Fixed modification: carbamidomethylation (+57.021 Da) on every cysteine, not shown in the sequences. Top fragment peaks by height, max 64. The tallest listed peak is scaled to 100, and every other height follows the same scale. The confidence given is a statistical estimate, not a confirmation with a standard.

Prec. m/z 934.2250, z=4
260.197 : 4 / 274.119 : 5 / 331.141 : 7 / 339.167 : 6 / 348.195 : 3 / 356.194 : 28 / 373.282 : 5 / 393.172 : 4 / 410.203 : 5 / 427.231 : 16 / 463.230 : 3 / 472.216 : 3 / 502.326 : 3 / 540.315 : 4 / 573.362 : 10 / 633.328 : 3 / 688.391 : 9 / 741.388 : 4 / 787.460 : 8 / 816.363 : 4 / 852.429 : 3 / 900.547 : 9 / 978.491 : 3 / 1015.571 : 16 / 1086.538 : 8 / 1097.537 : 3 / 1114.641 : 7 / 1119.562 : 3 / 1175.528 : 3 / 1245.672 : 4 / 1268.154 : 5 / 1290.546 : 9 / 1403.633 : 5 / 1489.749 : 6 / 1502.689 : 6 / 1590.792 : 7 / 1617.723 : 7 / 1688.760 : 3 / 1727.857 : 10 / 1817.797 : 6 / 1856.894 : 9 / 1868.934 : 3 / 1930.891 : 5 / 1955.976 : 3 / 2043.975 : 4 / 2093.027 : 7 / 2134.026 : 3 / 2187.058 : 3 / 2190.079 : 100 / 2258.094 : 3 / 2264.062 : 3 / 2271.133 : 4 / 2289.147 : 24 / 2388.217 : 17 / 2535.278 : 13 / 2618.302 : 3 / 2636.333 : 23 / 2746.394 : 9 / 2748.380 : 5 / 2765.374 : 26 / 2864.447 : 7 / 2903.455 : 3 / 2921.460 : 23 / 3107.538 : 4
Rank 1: NQLALSWGVETFVVPHVEHTDEMVDLVDAELLK [99%]
Modifications: none | Elemental formula: C168H261N41O53S | Intensity explained: 81% | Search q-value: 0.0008 | Species: Streptomyces rimosus | Measured neutral mass: 3732.871 Da
Peak annotations: y2 260.197; internal SW 274.119; internal SWG 331.141; b3-17 339.167; internal TFV 348.195; b3 356.194; y3 373.282; b4-17 410.203; b4 427.231; internal PHVE 463.230; y4 502.326; b5 540.315; y5 573.362; y6 688.391; y7 787.460; y8 900.547; y17^2+ 978.491; y9 1015.571; y19-18^2+ 1086.538; y10 1114.641; y11 1245.672; y22^2+ 1268.154; y13 1489.749; y14 1590.792; y15 1727.857; y16 1856.894; y17 1955.976; y18 2093.027; y19 2190.079; y20-18 2271.133; y20 2289.147; y21 2388.217; y22 2535.278; y23-18 2618.302; y23 2636.333; y24 2765.374; y25 2864.447; y26-18 2903.455; y26 2921.460; y27 3107.538

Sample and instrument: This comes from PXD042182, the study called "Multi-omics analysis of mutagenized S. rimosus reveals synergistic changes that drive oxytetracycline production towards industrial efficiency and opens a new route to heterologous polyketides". The biological material was derived from Streptomyces rimosus subsp. rimosus. Recorded for this sample: material: cells. Proteins were cut into peptides with trypsin. Instrument: Q Exactive HF. Fragment m/z values are singly charged equivalents where a charge could be assigned, and as recorded otherwise.